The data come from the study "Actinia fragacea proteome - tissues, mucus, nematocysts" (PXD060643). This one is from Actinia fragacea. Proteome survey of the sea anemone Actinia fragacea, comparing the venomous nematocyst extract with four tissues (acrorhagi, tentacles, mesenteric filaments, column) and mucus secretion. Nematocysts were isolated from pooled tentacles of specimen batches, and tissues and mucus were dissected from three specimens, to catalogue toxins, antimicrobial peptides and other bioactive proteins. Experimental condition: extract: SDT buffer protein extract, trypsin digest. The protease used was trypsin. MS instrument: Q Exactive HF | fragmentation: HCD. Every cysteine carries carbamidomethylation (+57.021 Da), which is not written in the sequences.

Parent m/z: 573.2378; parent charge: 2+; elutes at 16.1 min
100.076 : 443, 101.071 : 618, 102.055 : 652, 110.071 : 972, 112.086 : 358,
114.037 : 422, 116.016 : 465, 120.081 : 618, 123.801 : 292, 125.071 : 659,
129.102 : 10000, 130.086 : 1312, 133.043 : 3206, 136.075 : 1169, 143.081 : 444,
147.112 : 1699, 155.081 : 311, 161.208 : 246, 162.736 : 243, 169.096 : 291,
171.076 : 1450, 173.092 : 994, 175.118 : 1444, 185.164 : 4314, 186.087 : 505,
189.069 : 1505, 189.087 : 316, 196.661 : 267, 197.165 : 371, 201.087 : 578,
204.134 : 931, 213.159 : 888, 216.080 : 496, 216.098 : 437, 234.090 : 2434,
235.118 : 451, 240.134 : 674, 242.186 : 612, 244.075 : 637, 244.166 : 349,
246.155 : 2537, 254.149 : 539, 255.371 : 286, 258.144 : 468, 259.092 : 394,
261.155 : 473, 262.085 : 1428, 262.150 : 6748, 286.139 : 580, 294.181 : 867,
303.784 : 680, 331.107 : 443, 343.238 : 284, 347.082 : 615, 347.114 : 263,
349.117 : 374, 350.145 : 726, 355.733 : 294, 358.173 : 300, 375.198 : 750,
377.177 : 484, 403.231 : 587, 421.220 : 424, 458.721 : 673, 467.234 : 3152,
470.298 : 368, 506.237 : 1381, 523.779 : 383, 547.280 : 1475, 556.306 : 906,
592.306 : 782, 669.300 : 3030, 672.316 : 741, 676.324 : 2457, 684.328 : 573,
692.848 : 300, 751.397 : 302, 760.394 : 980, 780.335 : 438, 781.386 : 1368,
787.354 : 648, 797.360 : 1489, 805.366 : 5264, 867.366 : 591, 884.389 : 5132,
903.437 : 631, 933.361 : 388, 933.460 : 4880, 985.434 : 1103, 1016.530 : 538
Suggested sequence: CTSQYMEAR, probability 0.99
PTMs: only the fixed ones
Cleavages seen: 8 of 8
Protein match: ZP domain-containing protein-like (LOC116286477, A0A6P8H8V9)
Precursor neutral mass: 1144.461 Da
Order not fixed by the main ion series: none
Fragment assignments: immonium Q at 101.07; immonium E at 102.06; immonium R-NH3 at 112.09; a(1) at 133.04; immonium Y at 136.08; y(1) at 175.12; a(2) at 234.09; b(2)-H2O at 244.08; y(2) at 246.16; b(2) at 262.09; b(3)-H2O at 331.11; b(3) at 349.12; y(3)-NH3 at 358.17; y(3) at 375.20; y(4) at 506.24; y(5) at 669.30; y(6)-NH3 at 780.34; y(6) at 797.36; y(7)-NH3 at 867.37; y(7) at 884.39; y(8) at 985.43